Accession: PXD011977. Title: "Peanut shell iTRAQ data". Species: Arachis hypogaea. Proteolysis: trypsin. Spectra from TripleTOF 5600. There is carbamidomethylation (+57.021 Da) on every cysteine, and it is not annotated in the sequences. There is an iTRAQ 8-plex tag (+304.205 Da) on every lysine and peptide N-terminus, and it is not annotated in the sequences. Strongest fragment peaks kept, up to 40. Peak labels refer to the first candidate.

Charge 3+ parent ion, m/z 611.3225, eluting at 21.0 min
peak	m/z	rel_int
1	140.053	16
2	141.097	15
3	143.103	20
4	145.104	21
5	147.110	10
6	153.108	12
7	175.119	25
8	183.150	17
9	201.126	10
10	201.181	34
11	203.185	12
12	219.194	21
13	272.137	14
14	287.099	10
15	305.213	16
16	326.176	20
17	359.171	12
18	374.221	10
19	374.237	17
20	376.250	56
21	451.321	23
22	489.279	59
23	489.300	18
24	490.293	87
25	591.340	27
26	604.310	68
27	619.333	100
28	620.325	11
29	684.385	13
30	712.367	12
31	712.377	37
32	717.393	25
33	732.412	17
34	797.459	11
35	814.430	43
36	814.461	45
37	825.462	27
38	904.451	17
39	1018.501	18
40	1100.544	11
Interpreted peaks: y1 +R at 175.119 | y4 +LSN at 489.279 | y5 +D at 604.310 | y6 +L at 717.393 | y7 +P at 814.430 | y10 +GDN at 1100.544 | b1 +A at 376.250 | b2 +N at 490.293 | b3 +E at 619.333 | b4 +I at 732.412 | b6 +GD at 904.451 | b7 +N at 1018.501 | y2-NH3 at 272.137 | y3-NH3 at 359.171 | a3 at 591.340 | int GDN at 287.099 | tag ion at 305.213
Best hit: ANEIGDNPLDLSNR [almost certain]
PTMs: only the fixed ones; Elemental formula: C69[13C]7H126N23[15N]O28; Bonds covered: 10 of 13; Neutral mass: 1830.946 Da